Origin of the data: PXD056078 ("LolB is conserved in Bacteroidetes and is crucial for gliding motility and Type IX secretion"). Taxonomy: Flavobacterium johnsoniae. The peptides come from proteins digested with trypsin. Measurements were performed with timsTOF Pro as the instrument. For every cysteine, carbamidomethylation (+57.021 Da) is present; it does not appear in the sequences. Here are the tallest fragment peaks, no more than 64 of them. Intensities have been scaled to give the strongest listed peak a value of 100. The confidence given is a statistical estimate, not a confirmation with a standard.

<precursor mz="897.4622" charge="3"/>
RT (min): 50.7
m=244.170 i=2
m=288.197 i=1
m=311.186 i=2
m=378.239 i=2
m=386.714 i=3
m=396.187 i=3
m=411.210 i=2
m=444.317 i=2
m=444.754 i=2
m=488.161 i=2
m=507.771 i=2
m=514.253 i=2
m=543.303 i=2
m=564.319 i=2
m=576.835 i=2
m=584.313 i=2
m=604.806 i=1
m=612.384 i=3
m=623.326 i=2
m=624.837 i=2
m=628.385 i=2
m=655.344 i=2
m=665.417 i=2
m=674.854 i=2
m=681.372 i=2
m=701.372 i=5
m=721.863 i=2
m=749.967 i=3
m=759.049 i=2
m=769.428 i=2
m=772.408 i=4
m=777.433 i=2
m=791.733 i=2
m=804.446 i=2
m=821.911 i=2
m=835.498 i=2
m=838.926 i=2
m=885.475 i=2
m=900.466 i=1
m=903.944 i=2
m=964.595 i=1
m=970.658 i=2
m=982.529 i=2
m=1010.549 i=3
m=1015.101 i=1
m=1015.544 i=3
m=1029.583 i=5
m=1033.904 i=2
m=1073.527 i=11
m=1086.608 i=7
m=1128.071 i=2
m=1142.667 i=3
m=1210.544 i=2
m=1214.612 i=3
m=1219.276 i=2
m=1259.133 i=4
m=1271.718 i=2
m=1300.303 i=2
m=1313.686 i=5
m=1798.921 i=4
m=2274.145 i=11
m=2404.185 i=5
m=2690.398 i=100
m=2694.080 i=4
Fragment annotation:
- precursor, 2690.398
- y19, 2274.145
- y18^2, 1073.527
- y11, 1313.686
- y5, 701.372
- y6, 772.408
- y6^2, 386.714
- y10, 1214.612
- b10^2, 543.303
- b11^2, 624.837
- y4, 564.319
- y8^2, 507.771
- y12^2, 721.863
- b15^2, 838.926
Shortlist:
1) LGFVKPNVTEYEVEAELAHEFIR - highly likely
PTMs: none; Chemical formula: C124H188N30O37; Theoretical neutral mass: 2689.3752 Da; Precursor error: -3.9 ppm; Bond coverage: 10 of 22; From protein: Xaa-Pro aminopeptidase (SAMN05444388_109128, A0A1M5S5B0); Position in protein: 202-224; Measured neutral mass: 2689.365 Da